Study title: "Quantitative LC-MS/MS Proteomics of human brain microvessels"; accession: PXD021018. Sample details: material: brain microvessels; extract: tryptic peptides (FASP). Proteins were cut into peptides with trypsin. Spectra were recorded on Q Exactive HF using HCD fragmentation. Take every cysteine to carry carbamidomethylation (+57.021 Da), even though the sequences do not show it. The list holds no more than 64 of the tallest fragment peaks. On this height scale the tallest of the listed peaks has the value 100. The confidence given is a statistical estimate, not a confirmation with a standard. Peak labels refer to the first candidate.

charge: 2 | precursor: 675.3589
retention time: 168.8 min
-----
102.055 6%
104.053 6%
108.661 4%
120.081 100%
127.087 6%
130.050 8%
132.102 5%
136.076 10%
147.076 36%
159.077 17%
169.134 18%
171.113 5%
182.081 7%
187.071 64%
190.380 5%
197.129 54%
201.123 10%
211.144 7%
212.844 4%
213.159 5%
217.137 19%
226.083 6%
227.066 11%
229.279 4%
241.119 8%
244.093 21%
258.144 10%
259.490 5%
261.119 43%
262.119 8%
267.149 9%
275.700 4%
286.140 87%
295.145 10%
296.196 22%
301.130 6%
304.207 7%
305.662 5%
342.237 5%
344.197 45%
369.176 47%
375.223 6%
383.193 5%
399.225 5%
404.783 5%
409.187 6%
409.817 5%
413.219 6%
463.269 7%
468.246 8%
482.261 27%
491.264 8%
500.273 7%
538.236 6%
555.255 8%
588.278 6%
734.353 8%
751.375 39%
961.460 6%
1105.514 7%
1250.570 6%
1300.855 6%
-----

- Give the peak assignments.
  imm. F: 120.081
y(1)-17: 130.050
y(1): 147.076
a(2): 159.077
internal VP-28: 169.134
internal AV: 171.113
b(2): 187.071
internal VP: 197.129
internal TV: 201.123
internal VI: 213.159
y(2)-17: 244.093
a(3): 258.144
y(2): 261.119
internal FN: 262.119
internal FF-28: 267.149
b(3): 286.140
internal FF: 295.145
internal VPV: 296.196
internal PVF: 344.197
b(4): 399.225
internal FFN: 409.187
b(5)-18: 482.261
internal PVFF: 491.264
b(5): 500.273
y(4): 555.255
y(6)-17: 734.353
y(6): 751.375

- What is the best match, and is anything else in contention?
  1. DAVITVPVFFNQ 99%